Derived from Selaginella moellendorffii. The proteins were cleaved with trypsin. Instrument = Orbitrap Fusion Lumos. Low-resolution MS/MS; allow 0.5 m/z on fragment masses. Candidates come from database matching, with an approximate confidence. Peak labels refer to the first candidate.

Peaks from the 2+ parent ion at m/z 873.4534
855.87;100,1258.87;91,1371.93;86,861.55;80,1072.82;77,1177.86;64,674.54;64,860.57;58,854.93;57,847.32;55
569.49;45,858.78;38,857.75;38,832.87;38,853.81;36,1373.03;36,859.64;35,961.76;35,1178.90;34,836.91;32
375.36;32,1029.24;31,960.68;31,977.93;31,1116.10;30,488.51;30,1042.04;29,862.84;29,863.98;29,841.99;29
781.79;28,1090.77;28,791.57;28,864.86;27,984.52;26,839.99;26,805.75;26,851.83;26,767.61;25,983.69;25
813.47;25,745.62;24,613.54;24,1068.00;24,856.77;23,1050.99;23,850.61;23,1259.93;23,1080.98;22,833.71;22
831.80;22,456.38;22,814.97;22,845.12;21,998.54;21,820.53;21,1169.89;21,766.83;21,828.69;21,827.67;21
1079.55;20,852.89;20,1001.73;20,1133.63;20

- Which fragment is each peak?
  375.36	y3
488.51	y4
674.54	y5
745.62	y6
961.76	y8
1090.77	y9
1177.86	y10
781.79	y14++
456.38	b5
569.49	b6
1001.73	b10
1072.82	b11
1258.87	b12
1371.93	b13
767.61	b8-H2O
983.69	b10-H2O
1178.90	y10 iso1
1259.93	b12 iso1
1373.03	b13 iso1

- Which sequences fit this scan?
  (ac)-AATGLISESEAWIDLK
Certainty: 99%

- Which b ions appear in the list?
  b5, b6, b10, b11, b12 and b13.

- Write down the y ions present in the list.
  y3, y4, y5, y6, y8, y9, y10 and y14.

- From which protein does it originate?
  Glucose-6-phosphate isomerase (SELMODRAFT_89539, D8RBX5), residues 2 to 17; it is shared, with other genes numbering 1.